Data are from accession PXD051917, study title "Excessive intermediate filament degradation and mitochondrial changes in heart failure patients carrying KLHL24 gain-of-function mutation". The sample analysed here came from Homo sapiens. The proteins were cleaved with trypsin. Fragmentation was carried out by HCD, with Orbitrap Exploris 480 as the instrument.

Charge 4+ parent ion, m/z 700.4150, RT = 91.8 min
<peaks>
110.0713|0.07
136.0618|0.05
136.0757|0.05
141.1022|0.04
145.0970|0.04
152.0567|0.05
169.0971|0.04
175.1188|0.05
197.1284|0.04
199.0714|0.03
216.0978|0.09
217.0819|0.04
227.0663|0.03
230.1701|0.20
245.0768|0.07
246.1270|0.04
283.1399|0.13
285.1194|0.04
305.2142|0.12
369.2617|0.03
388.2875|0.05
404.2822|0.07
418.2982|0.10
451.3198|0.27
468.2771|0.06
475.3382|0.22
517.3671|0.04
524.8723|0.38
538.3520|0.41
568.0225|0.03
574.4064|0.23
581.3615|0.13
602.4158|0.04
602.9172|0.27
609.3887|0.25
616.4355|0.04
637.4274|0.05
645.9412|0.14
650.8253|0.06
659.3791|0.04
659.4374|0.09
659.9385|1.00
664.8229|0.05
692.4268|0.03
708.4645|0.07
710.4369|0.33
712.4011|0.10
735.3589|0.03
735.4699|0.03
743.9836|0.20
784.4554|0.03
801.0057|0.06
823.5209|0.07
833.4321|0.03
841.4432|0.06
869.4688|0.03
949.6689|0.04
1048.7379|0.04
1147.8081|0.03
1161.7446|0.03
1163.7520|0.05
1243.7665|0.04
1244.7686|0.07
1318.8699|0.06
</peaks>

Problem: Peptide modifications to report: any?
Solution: Affirmative: a TMTpro tag on the N-terminus, a TMTpro tag on K1, carbamidomethylation on C13 and a TMTpro tag on K18.

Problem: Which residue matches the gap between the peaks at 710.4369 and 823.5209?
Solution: With a residue mass of 113.0841, leucine or isoleucine (L/I) matches the gap of 113.0840.

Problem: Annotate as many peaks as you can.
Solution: 141.10 (PA-CO internal) | 169.10 (PA internal) | 216.10 (NT internal) | 283.14 (NPA internal) | 305.21 (cleaved tag) | 369.26 (b1++) | 451.32 (y1) | 475.34 (b3++) | 524.87 (b4++) | 538.35 (y2) | 574.41 (b5++) | 602.92 (b6++) | 609.39 (y3) | 659.94 (b7++) | 692.43 (y4-H2O) | 708.46 (b8++) | 710.44 (y4) | 735.47 (b9-NH3++) | 743.98 (b9++) | 801.01 (b10++) | 823.52 (y5) | 949.67 (b3) | 1048.74 (b4) | 1147.81 (b5) | 1318.87 (b7)

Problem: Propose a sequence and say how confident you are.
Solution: (tmtpro)-K(tmtpro)VIVVGNPANTNC(cam)LTASK(tmtpro)
How sure: 99%

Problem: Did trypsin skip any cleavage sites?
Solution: Missed after K1; count 1.

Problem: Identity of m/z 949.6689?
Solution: Peak m/z 949.6689 -> b3: the first 3 residues (KVI), charge 1+.

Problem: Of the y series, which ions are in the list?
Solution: y1, y2, y3, y4 and y5.